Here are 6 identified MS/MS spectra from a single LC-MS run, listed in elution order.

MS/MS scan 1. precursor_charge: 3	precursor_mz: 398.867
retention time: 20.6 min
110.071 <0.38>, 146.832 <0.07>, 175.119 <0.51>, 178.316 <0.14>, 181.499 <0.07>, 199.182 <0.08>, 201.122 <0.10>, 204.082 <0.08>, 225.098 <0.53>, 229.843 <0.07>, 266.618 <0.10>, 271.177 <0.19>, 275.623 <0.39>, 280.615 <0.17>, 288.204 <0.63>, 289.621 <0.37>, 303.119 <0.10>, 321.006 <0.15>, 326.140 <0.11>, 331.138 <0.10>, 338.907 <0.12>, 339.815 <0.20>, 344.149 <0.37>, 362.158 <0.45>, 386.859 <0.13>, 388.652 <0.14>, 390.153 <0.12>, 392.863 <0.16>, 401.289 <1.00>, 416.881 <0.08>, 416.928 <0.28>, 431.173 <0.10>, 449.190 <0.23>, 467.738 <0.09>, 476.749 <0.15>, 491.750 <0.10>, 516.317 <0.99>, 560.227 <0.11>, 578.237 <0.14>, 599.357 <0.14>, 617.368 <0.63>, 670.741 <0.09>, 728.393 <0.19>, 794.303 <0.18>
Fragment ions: 175.119 [y(1)+ +R], 288.204 [y(2)+ +I], 401.289 [y(3)+ +L], 516.317 [y(4)+ +D], 617.368 [y(5)+ +T], 225.098 [b(2)+ +SH], 362.158 [b(3)+ +H], 449.190 [b(4)+ +S], 578.237 [b(5)+ +E], 289.621 [b(5)++], 794.303 [b(7)+ +TD], 271.177 [y(2)-NH3+], 599.357 [y(5)-H2O+], 728.393 [y(6)-H2O+], 476.749 [y(8)-H2O++], 344.149 [b(3)-H2O+], 560.227 [b(5)-H2O+], 280.615 [b(5)-H2O++], 331.138 [b(6)-H2O++], 388.652 [b(7)-H2O++], 392.863 [precursor-H2O+++], 110.071 [Imm-H]
Best hit: SHHSETDLIR
How sure: near certain, 99%
Neutral mass: 1193.579 Da
Residues whose order the peaks leave open: S1-H2

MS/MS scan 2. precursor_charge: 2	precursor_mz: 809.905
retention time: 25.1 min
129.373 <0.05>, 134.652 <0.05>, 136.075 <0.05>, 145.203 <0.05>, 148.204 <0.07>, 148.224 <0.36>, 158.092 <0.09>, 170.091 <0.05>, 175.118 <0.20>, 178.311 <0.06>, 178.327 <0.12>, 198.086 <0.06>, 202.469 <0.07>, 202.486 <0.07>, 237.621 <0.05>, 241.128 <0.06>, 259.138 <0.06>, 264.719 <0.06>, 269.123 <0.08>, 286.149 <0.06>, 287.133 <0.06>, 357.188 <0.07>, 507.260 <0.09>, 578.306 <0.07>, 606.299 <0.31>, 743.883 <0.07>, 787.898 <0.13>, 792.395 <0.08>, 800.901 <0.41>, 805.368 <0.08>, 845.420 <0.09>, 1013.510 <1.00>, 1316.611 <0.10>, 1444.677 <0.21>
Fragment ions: 175.118 [y(1)+ +R], 845.420 [y(11)+], 1013.510 [y(13)+ +PA], 507.260 [y(13)++], 287.133 [b(4)+], 606.299 [b(6)+ +YR], 1316.611 [b(16)+], 1444.677 [b(18)+ +GA], 158.092 [y(1)-NH3+], 286.149 [y(3)-NH3+], 357.188 [y(4)-NH3+], 743.883 [y(17)-H2O++], 198.086 [b(3)-H2O+], 269.123 [b(4)-H2O+], 259.138 [a(4)+], 578.306 [a(6)+], 800.901 [precursor-H2O++], 136.075 [Imm-Y]
Best hit: GGTAYRPAGGASGAAAGAR
How sure: very likely, 90%
Neutral mass: 1617.795 Da
Residues whose order the peaks leave open: G1-A4, Y5-R6, P7-A8, G9-A16, G17-A18

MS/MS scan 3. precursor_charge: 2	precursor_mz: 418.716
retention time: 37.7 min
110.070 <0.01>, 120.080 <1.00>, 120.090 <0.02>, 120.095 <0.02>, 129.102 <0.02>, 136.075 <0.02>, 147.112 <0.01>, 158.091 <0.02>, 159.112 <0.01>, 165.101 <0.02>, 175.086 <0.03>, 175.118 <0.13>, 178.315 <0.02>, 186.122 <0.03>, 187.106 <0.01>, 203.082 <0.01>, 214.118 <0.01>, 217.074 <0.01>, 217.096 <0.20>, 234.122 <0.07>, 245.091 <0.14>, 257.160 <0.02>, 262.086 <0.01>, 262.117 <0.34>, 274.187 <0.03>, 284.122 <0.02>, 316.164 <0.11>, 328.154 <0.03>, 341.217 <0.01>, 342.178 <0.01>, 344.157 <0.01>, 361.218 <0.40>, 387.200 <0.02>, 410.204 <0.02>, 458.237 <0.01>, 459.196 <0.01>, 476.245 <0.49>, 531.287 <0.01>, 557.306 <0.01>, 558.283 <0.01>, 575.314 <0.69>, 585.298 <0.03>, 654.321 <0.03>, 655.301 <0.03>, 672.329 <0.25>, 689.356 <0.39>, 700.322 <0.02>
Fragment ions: 175.118 [y(1)+ +R], 274.187 [y(2)+ +V], 361.218 [y(3)+ +S], 476.245 [y(4)+ +D], 575.314 [y(5)+ +V], 689.356 [y(6)+ +N], 262.117 [b(2)+ +FN], 158.091 [y(1)-NH3+], 257.160 [y(2)-NH3+], 458.237 [y(4)-H2O+], 557.306 [y(5)-H2O+], 558.283 [y(5)-NH3+], 672.329 [y(6)-NH3+], 245.091 [b(2)-NH3+], 344.157 [b(3)-NH3+], 234.122 [a(2)+], 410.204 [precursor-NH3++], 159.112 [internal SV-CO], 186.122 [internal NV-CO], 187.106 [internal SV], 214.118 [internal NV], 120.080 [Imm-F]
Best hit: FNVDSVR
How sure: near certain, 99%
Neutral mass: 835.417 Da
Residues whose order the peaks leave open: none

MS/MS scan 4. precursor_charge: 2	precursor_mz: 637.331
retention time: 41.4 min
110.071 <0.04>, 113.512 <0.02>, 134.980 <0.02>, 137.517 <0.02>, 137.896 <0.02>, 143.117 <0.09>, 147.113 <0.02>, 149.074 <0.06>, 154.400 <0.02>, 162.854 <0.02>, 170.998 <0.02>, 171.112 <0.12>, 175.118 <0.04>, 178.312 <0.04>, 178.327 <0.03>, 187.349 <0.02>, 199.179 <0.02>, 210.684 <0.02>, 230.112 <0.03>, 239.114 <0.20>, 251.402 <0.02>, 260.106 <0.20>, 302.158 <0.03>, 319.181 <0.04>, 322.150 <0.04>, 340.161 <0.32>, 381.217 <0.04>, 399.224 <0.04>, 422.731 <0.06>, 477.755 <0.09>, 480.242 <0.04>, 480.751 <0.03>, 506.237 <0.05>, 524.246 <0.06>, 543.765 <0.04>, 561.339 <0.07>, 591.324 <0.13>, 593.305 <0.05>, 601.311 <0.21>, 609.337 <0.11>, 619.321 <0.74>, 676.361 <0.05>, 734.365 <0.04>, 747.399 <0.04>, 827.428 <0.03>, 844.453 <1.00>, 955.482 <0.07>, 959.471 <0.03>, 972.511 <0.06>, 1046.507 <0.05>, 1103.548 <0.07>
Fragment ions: 175.118 [y(1)+ +R], 561.339 [y(5)+], 676.361 [y(6)+ +D], 747.399 [y(7)+ +A], 844.453 [y(8)+ +P], 422.731 [y(8)++], 972.511 [y(9)+ +Q], 1103.548 [y(10)+ +M], 171.112 [b(2)+ +AV], 302.158 [b(3)+ +M], 827.428 [y(8)-NH3+], 955.482 [y(9)-NH3+], 477.755 [y(9)-H2O++], 543.765 [y(10)-NH3++], 593.305 [y(11)-NH3++], 143.117 [a(2)+], 260.106 [internal MQ]
Best hit: AVMQPADTALTR
How sure: near certain, 99%
Neutral mass: 1272.647 Da
Residues whose order the peaks leave open: A1-V2, T8-T11

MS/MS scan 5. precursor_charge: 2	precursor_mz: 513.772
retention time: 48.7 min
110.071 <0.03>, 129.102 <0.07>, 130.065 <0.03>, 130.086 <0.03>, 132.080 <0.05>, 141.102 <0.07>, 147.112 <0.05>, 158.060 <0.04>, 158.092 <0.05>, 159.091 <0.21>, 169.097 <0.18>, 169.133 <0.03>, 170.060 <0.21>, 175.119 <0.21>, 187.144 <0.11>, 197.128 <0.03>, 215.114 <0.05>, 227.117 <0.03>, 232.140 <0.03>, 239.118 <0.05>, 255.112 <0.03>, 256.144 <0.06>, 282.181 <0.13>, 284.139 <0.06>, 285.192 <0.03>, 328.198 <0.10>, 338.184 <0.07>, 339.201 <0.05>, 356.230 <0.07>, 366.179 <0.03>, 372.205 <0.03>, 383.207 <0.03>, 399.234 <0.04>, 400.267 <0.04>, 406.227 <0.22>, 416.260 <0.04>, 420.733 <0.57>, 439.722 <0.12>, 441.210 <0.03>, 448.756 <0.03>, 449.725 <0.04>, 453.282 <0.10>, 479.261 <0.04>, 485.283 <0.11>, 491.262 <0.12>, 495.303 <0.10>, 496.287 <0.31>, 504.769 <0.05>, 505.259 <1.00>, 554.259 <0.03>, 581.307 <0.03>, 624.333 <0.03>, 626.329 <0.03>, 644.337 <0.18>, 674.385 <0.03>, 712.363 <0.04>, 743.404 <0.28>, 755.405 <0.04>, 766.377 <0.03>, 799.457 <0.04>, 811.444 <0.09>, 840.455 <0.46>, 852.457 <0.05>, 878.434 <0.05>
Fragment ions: 147.112 [y(1)+ +K], 400.267 [y(3)+ +RP], 644.337 [y(5)+ +ED], 743.404 [y(6)+ +V], 372.205 [y(6)++], 840.455 [y(7)+ +P], 420.733 [y(7)++], 284.139 [b(2)+ +WP], 383.207 [b(3)+ +V], 129.102 [y(1)-H2O+], 130.086 [y(1)-NH3+], 626.329 [y(5)-H2O+], 256.144 [a(2)+], 504.769 [precursor-H2O++], 505.259 [precursor-NH3++], 169.133 [internal PV-CO], 197.128 [internal PV], 159.091 [Imm-W]
Best hit: WPVEDRPK
How sure: very likely, 95%
Taxon: Rhodotorula toruloides
Neutral mass: 1025.529 Da
Residues whose order the peaks leave open: E4-D5, R6-P7

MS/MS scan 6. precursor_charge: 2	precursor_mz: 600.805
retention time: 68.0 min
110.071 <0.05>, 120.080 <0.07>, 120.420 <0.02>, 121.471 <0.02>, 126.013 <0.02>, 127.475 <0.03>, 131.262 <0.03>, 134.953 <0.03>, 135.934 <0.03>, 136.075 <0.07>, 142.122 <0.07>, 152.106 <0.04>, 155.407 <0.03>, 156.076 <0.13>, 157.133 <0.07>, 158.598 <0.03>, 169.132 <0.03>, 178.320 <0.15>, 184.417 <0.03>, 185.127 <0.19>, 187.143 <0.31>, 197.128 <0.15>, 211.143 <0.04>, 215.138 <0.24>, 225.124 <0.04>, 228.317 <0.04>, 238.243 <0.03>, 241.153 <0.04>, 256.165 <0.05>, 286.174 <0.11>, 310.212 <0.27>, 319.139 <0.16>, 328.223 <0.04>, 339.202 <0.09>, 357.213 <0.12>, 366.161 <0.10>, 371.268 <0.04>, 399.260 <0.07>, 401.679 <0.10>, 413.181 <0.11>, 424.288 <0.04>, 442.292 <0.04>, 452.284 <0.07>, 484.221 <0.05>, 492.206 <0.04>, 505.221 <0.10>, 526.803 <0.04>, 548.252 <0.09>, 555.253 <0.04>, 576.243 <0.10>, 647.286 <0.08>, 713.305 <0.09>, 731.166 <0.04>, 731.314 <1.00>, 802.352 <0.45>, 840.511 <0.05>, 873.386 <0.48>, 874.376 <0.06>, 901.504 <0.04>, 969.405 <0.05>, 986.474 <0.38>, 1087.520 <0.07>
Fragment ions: 156.076 [y(1)+ +H], 319.139 [y(2)+ +Y], 505.221 [y(3)+ +W], 731.314 [y(5)+ +PE], 366.161 [y(5)++], 802.352 [y(6)+ +A], 401.679 [y(6)++], 873.386 [y(7)+ +A], 986.474 [y(8)+ +L], 1087.520 [y(9)+ +T], 215.138 [b(2)+ +LT], 328.223 [b(3)+ +L], 399.260 [b(4)+ +A], 713.305 [y(5)-H2O+], 197.128 [b(2)-H2O+], 310.212 [b(3)-H2O+], 452.284 [b(5)-H2O+], 187.143 [a(2)+], 371.268 [a(4)+], 157.133 [internal LA-CO], 185.127 [internal LA], 256.165 [internal LAA], 286.174 [internal TLA], 357.213 [internal TLAA], 413.181 [internal PEW], 484.221 [internal APEW], 576.243 [internal PEWY], 110.071 [Imm-H], 136.075 [Imm-Y]
Best hit: LTLAAPEWYH
How sure: near certain, 99%
Neutral mass: 1199.595 Da
Residues whose order the peaks leave open: P6-E7

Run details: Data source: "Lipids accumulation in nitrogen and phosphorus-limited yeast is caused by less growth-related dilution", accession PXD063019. The study's record names Yarrowia lipolytica and Rhodotorula toruloides. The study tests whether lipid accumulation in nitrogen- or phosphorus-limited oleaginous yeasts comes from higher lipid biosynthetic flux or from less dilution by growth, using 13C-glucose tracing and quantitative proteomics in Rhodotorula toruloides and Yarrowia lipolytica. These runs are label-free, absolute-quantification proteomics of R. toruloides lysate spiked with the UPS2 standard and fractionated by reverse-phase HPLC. Experimental condition: strain: IFO0880; material: cells; method: label-free data-dependent acquisition, Orbitrap Fusion Lumos. The proteins underwent trypsin digestion. The fragments were produced by HCD.